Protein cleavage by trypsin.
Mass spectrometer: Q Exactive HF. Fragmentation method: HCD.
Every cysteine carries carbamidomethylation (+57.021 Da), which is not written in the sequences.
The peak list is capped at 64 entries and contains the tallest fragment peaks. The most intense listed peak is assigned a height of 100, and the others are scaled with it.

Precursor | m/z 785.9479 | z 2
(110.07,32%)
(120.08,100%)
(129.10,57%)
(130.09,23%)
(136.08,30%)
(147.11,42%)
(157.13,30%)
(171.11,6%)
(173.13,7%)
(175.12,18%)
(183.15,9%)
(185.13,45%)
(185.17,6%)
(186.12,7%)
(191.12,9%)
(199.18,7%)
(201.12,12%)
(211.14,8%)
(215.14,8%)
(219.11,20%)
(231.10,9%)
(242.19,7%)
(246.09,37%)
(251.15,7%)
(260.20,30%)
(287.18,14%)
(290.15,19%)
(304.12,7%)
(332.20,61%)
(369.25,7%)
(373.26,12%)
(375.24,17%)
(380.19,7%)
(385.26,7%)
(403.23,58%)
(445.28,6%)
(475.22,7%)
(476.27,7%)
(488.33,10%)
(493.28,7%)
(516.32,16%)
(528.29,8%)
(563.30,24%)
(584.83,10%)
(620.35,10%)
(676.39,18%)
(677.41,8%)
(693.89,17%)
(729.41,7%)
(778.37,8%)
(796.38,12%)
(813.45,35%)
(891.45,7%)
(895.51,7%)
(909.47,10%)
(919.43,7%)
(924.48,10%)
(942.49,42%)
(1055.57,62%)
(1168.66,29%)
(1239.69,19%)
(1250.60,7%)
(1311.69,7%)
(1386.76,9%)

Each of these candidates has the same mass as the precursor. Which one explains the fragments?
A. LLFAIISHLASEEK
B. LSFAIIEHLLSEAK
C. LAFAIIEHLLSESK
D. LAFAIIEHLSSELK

LAFAIIEHLSSELK (D).

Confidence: 99%
Annotation:
120.08 → immonium F
1055.57 → y9
332.20 → b3
403.23 → b4
129.10 → y1-H2O
185.13 → b2
147.11 → y1
942.49 → y8
813.45 → y7
110.07 → immonium H
260.20 → y2
157.13 → a2
1168.66 → y10
563.30 → y5
130.09 → y1-NH3
219.11 → int. AF
290.15 → int. AFA
1239.69 → y11
676.39 → y6
693.89 → y12++
375.24 → a4
516.32 → b5
201.12 → int. LS
924.48 → y8-H2O
620.35 → y11++
584.83 → y10++
191.12 → int. AF-CO
1386.76 → y12
528.29 → y9++
476.27 → y4
380.19 → int. IEH
729.41 → y13++
173.13 → int. LS-CO
251.15 → int. HL
493.28 → int. IIEH
895.51 → b8
242.19 → y2-H2O
1311.69 → b12
445.28 → int. FAII